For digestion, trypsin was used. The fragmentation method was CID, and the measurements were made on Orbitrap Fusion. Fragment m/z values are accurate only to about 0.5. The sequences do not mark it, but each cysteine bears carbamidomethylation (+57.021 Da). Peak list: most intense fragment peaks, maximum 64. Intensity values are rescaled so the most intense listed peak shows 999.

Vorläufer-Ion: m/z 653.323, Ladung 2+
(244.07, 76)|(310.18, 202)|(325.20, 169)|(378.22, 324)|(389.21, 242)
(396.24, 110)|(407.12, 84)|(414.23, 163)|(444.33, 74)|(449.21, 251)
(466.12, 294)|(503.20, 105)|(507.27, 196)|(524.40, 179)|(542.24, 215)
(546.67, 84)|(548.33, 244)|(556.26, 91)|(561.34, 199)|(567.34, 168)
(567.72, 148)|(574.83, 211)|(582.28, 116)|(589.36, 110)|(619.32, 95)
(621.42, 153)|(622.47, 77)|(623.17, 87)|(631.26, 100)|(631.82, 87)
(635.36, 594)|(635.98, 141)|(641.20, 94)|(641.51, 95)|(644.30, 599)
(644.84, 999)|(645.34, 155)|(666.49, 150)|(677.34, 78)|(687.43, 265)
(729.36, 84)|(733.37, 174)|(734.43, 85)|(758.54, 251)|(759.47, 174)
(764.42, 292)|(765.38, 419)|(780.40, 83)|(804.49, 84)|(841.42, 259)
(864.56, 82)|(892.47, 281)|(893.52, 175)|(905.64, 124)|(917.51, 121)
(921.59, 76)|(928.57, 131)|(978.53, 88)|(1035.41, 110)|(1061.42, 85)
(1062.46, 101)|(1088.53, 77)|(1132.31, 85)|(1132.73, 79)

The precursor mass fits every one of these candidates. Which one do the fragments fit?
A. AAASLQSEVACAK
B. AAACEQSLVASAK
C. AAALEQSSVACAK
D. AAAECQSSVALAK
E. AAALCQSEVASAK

A fits best.

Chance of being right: 0.99
Annotation: y3 = 378.22, y4 = 449.21, y5 = 548.33, y6 = 677.34, y7 = 764.42, y8 = 892.47, b5 = 414.23, b6 = 542.24, b8 = 758.54, b10 = 928.57, b11 = 1088.53, b5-H2O = 396.24, b6-H2O = 524.40, precursor-H2O 2+ = 644.30, y8 iso1 = 893.52